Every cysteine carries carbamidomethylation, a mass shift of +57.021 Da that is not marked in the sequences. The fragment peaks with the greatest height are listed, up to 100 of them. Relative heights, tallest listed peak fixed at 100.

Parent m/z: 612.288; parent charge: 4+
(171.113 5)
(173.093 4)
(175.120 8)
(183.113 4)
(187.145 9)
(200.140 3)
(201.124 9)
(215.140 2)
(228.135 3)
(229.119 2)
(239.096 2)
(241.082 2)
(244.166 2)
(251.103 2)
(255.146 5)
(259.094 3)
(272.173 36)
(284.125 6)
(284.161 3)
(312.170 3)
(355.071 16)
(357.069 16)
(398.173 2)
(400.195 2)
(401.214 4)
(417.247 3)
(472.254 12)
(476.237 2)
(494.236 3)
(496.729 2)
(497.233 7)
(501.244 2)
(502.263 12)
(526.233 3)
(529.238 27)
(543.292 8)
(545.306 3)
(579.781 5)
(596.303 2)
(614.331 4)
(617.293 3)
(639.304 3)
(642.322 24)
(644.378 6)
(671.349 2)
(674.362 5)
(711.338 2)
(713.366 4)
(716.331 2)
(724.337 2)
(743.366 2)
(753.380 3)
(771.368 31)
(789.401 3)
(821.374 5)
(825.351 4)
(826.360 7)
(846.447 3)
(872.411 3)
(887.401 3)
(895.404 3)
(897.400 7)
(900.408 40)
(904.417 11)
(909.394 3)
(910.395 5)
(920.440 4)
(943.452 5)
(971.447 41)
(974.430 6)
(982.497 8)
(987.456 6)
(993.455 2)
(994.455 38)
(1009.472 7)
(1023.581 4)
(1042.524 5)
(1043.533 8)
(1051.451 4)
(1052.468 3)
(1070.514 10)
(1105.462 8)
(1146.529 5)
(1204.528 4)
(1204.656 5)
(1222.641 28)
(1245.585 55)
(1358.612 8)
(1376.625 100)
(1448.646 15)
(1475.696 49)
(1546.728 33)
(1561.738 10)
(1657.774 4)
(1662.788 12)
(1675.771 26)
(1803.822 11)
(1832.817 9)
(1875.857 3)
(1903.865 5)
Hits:
  RENELEEAVMSDRDTGAAAEPR [99%]
Modifications: none; Share of listed intensity explained: 60%; Bonds covered: 17 of 21
Fragment matches: 1376.63 is y13 | 1245.59 is y12 | 1475.70 is y14 | 971.45 is b8 | 900.41 is b7 | 272.17 is y2 | 1546.73 is y15 | 771.37 is b6 | 529.24 is b4 | 1675.77 is y16 | 642.32 is b5 | 472.25 is y4 | 1070.51 is b9 | 1832.82 is b16 | 175.12 is y1 | 1358.61 is y13-18 | 1043.53 is y10 | 543.29 is y5 | 255.15 is y2-17 | 579.78 is y11^2+ | 1903.87 is b17 | 171.11 is internal AV | 1042.52 is a9 | 943.45 is a8 | 401.21 is y3 | 1657.77 is y16-18 | 614.33 is y6 | 259.09 is internal EE | 1875.86 is a17 | 872.41 is a7 | 400.20 is b3 | 743.37 is a6 | 241.08 is internal EE-18 | 671.35 is y7 | 501.24 is a4

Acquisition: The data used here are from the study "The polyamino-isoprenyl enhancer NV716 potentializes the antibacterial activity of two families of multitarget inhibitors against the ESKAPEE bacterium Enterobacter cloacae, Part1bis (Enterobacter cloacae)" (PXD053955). Sampled organism(s): Enterobacter cloacae. Conditions of this sample: strain: ATCC 23355; material: cell lysate; extract: streptavidin enrichment of click-labelled proteins. Digestion was done with trypsin. Analysis was carried out on Q Exactive Plus. Fragment m/z values are singly charged equivalents where a charge could be assigned, and as recorded otherwise.